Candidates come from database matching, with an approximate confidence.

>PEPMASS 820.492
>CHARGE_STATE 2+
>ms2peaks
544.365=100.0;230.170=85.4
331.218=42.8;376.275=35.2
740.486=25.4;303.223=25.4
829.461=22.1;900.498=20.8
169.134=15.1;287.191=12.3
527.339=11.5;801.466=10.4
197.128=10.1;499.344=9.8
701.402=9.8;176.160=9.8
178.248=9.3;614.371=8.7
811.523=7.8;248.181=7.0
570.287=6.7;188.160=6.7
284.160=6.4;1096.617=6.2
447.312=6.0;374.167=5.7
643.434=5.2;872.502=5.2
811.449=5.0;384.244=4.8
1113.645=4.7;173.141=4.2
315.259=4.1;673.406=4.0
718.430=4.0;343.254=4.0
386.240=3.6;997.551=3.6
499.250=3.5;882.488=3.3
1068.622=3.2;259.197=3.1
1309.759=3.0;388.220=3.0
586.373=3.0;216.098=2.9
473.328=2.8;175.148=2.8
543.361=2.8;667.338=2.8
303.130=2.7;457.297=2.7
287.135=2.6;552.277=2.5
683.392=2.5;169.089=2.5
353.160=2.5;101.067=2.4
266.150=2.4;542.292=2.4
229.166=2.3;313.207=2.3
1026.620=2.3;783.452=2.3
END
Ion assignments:
y1: 376.275
y2: 447.312
y3: 544.365
y4: 643.434
y5: 740.486
y6: 811.523
y8: 1026.620
y9: 1113.645
y11: 1309.759
b1: 331.218
b3: 527.339
b4: 614.371
b5: 701.402
b6: 829.461
b7: 900.498
b8: 997.551
b9: 1096.617
b5-H2O: 683.392
b6-H2O: 811.449
b7-H2O: 882.488
a1: 303.223
a3: 499.344
a4: 586.373
a5: 673.406
a6: 801.466
a7: 872.502
a9: 1068.622
internal PV-CO: 169.134
internal PV: 197.128
internal SQ: 216.098
internal PVS-H2O: 266.150
internal PVS: 284.160
internal SQA: 287.135
internal SSQ: 303.130
internal SSQA: 374.167
internal PVSSQ: 499.250
internal PVSSQA: 570.287
cleaved tag: 230.170
Candidate sequences:
* (+229.16)-TPVSSQAPVPAK(+229.16), 99%
Elemental formula: C68[13C]8H128N16[15N]2O21
Calculated monoisotopic mass: 1638.9711 Da
Backbone bonds with an ion: 10 of 11
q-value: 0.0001
From protein: Phosphatidylinositol 3,4,5-trisphosphate 5-phosphatase 1 (INPP5D, Q92835)
Protein's organism: Homo sapiens
Neutral mass: 1638.969 Da

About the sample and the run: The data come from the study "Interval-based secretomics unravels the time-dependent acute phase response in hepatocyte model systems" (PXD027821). The origin of the sample is Homo sapiens. Experimental condition: material: secretome (cell culture supernatant). Digestion enzyme: trypsin. MS used: Q Exactive.